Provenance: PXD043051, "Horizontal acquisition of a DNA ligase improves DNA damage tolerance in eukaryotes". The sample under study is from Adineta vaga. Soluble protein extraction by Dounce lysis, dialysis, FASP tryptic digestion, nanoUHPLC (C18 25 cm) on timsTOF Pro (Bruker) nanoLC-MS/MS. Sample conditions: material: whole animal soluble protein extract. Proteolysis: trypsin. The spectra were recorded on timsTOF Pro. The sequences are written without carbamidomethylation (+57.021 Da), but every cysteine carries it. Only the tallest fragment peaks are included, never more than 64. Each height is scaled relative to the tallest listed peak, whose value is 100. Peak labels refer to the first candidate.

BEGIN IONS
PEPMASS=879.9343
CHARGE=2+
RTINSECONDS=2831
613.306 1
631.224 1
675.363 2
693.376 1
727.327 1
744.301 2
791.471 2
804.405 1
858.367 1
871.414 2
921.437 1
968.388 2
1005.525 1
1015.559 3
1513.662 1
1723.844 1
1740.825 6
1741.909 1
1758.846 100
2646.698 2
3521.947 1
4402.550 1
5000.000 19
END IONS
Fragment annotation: y7 791.471, y9 +HS 1015.559, y12++ +QEI 693.376, b5 631.224, b6 +I 744.301, b8 +HS 968.388, prec-NH3++ 871.414
ID: DEEQEIHSPLITGYK
Probability correct: 90%
Other contenders: none
Chemical formula: C77H119N19O28
Calculated monoisotopic mass: 1757.8472 Da
Precursor mass error: +3.9 ppm
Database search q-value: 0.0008
Observed mass: 1757.854 Da